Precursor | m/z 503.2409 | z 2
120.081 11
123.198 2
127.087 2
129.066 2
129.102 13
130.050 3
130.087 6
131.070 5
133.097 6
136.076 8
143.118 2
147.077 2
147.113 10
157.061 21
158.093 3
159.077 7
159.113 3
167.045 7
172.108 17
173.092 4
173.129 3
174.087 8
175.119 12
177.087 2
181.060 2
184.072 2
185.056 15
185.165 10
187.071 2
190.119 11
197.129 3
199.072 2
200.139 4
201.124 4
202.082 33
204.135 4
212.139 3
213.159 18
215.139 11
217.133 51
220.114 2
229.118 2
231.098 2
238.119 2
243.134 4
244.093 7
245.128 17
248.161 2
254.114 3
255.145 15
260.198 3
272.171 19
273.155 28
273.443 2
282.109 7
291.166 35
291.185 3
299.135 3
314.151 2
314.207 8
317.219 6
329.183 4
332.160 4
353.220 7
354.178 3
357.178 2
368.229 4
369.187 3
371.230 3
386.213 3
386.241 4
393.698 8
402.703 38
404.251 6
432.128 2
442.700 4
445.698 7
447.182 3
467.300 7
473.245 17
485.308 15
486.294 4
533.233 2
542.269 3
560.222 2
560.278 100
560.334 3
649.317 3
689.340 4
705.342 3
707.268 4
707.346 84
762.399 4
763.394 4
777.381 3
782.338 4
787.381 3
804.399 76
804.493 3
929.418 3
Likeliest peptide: SNPFSSNPR [confident, 99%]
Theoretical neutral mass: 1004.4676 Da | Share of listed intensity explained: 56% | Stretches of unproven order: S1-N2
Peak annotations: 120.08 -> imm. F | 158.09 -> y1-NH3 | 174.09 -> a2 | 175.12 -> y1 | 184.07 -> b2-H2O | 185.06 -> b2-NH3 | 202.08 -> b2 | 217.13 -> internal PF-CO | 245.13 -> internal PF | 255.15 -> y2-NH3 | 272.17 -> y2 | 282.11 -> b3-NH3 | 299.14 -> b3 | 314.15 -> internal PFS-H2O | 332.16 -> internal PFS | 354.18 -> y6++ | 369.19 -> y3-NH3 | 386.21 -> y3 | 393.70 -> y7-H2O++ | 402.70 -> y7++ | 473.25 -> y4 | 533.23 -> b5 | 542.27 -> y5-H2O | 560.28 -> y5 | 689.34 -> y6-H2O | 707.35 -> y6 | 804.40 -> y7

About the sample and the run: Sampled organism(s): Marchantia polymorpha. The sample was digested using trypsin. The spectra come from Orbitrap Exploris 480, and fragmentation was by HCD.